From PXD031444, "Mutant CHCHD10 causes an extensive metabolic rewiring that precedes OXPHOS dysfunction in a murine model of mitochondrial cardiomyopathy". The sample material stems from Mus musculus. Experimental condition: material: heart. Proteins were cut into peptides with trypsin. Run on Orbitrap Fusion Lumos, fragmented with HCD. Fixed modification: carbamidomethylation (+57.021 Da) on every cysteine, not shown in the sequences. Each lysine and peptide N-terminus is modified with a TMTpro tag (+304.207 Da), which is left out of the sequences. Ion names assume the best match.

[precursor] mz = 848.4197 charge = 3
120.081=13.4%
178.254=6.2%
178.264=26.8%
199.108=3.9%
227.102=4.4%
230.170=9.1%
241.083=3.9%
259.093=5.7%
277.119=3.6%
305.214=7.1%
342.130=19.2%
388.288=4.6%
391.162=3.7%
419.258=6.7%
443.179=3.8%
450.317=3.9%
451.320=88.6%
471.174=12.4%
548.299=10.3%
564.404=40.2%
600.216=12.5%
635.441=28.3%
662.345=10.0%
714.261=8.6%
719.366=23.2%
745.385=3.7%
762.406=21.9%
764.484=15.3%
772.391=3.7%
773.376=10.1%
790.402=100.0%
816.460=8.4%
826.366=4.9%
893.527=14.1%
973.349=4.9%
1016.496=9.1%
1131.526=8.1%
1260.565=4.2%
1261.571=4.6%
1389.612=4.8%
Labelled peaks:
451.32: y1 +K
564.40: y2 +I
635.44: y3 +A
764.48: y4 +E
893.53: y5 +E
419.26: b1 +N
548.30: b2 +E
662.35: b3 +N
719.37: b4 +G
790.40: b5 +A
1016.50: b7 +PE
1131.53: b8 +D
1260.57: b9 +E
1389.61: b10 +E
772.39: b5-H2O
773.38: b5-NH3
762.41: a5
199.11: int. PE-CO
227.10: int. PE
241.08: int. EE-H2O
259.09: int. EE
277.12: int. FE
342.13: int. PED
391.16: int. ENF
471.17: int. PEDE
600.22: int. PEDEE
714.26: int. PEDEEN
120.08: imm F
305.21: intact tag
1261.57: b9 iso1
Peptide candidates:
1. NENGAPEDEENFEEAIK | secure
Modifications: only the fixed ones
Precursor mass error: +2.1 ppm
Bond coverage: 14 of 16
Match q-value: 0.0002
Observed mass: 2542.237 Da
Order taken from the database: P6-E7, N11-F12